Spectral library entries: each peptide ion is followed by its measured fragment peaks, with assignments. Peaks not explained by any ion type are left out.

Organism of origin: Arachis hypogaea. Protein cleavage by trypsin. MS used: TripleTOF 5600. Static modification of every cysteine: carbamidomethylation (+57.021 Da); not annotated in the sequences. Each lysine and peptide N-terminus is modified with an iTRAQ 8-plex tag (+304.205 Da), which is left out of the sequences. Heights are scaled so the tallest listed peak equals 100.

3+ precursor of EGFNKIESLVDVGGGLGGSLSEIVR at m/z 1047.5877
	m=175.120 h=50.0 (y1+)
	m=305.212 h=29.8 (tag ion)
	m=434.251 h=90.8 (b1+)
	m=917.507 h=45.5 (y9+)
	m=1144.643 h=32.8 (y12+)
	m=1184.692 h=27.5 (b5+)
	m=1201.667 h=89.5 (y13+)
	m=1297.764 h=22.4 (b6+)
	m=1300.713 h=100.0 (y14+)
	m=1415.763 h=61.9 (y15+)
	m=1426.815 h=23.4 (b7+)
	m=1513.848 h=42.6 (b8+)
	m=1598.936 h=30.3 (a9+)
	m=1626.932 h=22.3 (b9+)
	m=1841.012 h=92.4 (b11+)
	m=1940.108 h=34.4 (b12+)
Match probability: 0.99

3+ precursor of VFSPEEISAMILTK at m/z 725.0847
	m=305.210 h=18.0 (tag ion)
	m=404.278 h=62.3 (b1+)
	m=443.175 h=7.4 (int SPEE)
	m=451.315 h=44.4 (y1+)
	m=551.351 h=29.7 (b2+)
	m=552.363 h=87.2 (y2+)
	m=620.370 h=21.1 (b3-H2O+)
	m=638.382 h=67.8 (b3+)
	m=665.450 h=52.9 (y3+)
	m=778.534 h=8.9 (y4+)
	m=864.472 h=38.6 (b5+)
	m=909.575 h=7.5 (y5+)
	m=993.525 h=100.0 (b6+)
	m=1106.603 h=8.3 (b7+)
	m=1175.622 h=38.9 (b8-H2O+)
	m=1246.657 h=12.3 (b9-H2O+)
	m=1264.652 h=10.7 (b9+)
	m=2173.252 h=8.1 (prec+)
Match probability: 0.99

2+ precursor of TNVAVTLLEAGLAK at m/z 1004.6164
	m=406.261 h=2.7 (b1+)
	m=451.323 h=6.8 (y1+)
	m=520.296 h=3.2 (b2+)
	m=522.352 h=4.6 (y2+)
	m=619.369 h=7.1 (b3+)
	m=690.411 h=5.1 (b4+)
	m=692.461 h=3.1 (y4+)
	m=763.506 h=2.0 (y5+)
	m=789.480 h=4.9 (b5+)
	m=890.526 h=4.1 (b6+)
	m=1116.698 h=2.4 (b8+)
	m=1219.769 h=2.6 (y9+)
	m=1373.773 h=1.7 (b11+)
	m=2008.225 h=100.0 (prec+)
Match probability: 0.99

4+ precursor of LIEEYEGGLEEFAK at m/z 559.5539
	m=102.056 h=12.4 (immonium E)
	m=136.075 h=57.7 (immonium Y)
	m=241.081 h=12.1 (int EE-H2O)
	m=259.091 h=17.5 (int EE)
	m=305.211 h=22.1 (tag ion)
	m=390.301 h=11.0 (a1+)
	m=418.294 h=100.0 (b1+)
	m=451.315 h=70.8 (y1+)
	m=503.378 h=7.0 (a2+)
	m=522.349 h=57.7 (y2+)
	m=531.380 h=34.3 (b2+)
	m=632.430 h=6.4 (a3+)
	m=660.412 h=43.0 (b3+)
	m=669.412 h=16.1 (y3+)
	m=789.471 h=26.3 (b4+)
	m=952.530 h=8.6 (b5+)
	m=1195.620 h=22.1 (b8+)
Match probability: 0.99